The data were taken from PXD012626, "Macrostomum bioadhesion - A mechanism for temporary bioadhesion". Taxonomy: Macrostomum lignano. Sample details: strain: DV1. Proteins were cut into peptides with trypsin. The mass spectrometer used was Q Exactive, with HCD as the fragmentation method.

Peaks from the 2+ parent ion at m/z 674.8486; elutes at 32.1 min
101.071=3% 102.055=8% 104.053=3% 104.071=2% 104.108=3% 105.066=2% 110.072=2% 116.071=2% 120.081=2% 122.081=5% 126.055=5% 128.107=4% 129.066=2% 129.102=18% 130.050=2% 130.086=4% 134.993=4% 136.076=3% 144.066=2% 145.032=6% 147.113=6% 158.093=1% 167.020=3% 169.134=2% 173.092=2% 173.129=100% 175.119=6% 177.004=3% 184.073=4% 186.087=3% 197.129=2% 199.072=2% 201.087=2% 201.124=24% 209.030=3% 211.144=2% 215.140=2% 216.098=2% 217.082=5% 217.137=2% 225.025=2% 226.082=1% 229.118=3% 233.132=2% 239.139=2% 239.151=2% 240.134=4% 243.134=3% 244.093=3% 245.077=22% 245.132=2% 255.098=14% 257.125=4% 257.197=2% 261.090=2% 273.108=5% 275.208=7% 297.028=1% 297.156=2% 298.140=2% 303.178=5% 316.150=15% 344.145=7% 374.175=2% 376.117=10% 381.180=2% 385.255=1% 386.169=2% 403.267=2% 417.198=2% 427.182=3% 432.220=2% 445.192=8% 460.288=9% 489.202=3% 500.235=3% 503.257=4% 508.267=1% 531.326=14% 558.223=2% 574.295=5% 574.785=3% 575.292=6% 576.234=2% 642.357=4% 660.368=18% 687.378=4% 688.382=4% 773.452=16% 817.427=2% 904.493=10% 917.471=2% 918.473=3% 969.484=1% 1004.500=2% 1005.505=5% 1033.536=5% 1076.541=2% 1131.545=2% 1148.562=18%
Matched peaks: 147.113 = y1 +K, 275.208 = y2 +K, 403.267 = y3 +Q, 460.288 = y4 +G, 531.326 = y5 +A, 660.368 = y6 +E, 773.452 = y7 +I, 904.493 = y8 +M, 1033.536 = y9 +E, 1148.562 = y10 +D, 574.785 = y10++, 201.124 = b2 +SI, 316.150 = b3 +D, 445.192 = b4 +E, 576.234 = b5 +M, 129.102 = y1-H2O, 130.086 = y1-NH3, 257.197 = y2-H2O, 385.255 = y3-H2O, 642.357 = y6-H2O, 508.267 = y9-H2O++, 1131.545 = y10-NH3, 298.140 = b3-H2O, 427.182 = b4-H2O, 558.223 = b5-H2O, 173.129 = a2, 417.198 = a4, 129.066 = internal AG, 158.093 = internal GQ-CO, 173.092 = internal EA-CO, 186.087 = internal GQ, 201.087 = internal EA, 215.140 = internal IE-CO, 217.082 = internal DE-CO, 217.137 = internal MI-CO, 229.118 = internal ID, 243.134 = internal IE, 245.077 = internal DE, 245.132 = internal MI, 257.125 = internal AGQ, 261.090 = internal EM, 374.175 = internal EMI, 376.117 = internal DEM, 386.169 = internal EAGQ, 489.202 = internal IDEM, 101.071 = Q immonium, 102.055 = E immonium, 104.053 = M immonium
Best candidate: SIDEMIEAGQKK (prob. 90%)
Formula: C56H97N15O21S
Calculated mass: 1347.6704 Da
Intensity explained: 69%
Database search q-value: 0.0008
Observed mass: 1347.683 Da